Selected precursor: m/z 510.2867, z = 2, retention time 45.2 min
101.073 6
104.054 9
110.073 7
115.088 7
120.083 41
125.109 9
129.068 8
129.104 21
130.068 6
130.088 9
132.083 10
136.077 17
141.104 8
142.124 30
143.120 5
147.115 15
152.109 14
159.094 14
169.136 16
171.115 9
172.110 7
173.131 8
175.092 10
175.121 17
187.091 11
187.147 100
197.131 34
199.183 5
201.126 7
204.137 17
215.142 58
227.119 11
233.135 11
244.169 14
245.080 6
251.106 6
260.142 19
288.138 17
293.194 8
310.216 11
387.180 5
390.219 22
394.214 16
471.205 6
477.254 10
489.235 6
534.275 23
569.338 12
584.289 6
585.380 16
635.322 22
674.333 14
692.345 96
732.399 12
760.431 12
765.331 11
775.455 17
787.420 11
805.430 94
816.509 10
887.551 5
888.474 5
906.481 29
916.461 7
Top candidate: LTLGTGSWGK 99%
Modified residues: none | Molecular formula: C46H74N12O14 | Monoisotopic mass: 1018.5447 Da | Precursor mass error: +13.8 ppm | Share of listed intensity explained: 57% | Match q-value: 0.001 | From protein: Aldehyde-alcohol dehydrogenase (adhE, A0AB35G039) | Organism: Leuconostoc gelidum
Labelled peaks: y1-H2O = 129.104, y1-NH3 = 130.088, int(LG-CO) = 143.120, y1 = 147.115, imm(W) = 159.094, int(LG) = 171.115, a2 = 187.147, b2-H2O = 197.131, y2 = 204.137, b2 = 215.142, b3-H2O = 310.216, y3 = 390.219, y8-H2O++ = 394.214, y4 = 477.254, y5 = 534.275, y6 = 635.322, y7-H2O = 674.333, y7 = 692.345, y8-H2O = 787.420, y8 = 805.430, y9-H2O = 888.474, y9 = 906.481

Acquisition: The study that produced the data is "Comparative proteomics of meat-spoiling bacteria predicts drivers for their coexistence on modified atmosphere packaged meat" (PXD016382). Sample conditions: material: bacterial cells; medium: meat simulation medium; time: exponential growth phase. Protease: trypsin. Fragmentation was carried out by HCD, with Q Exactive HF-X as the instrument.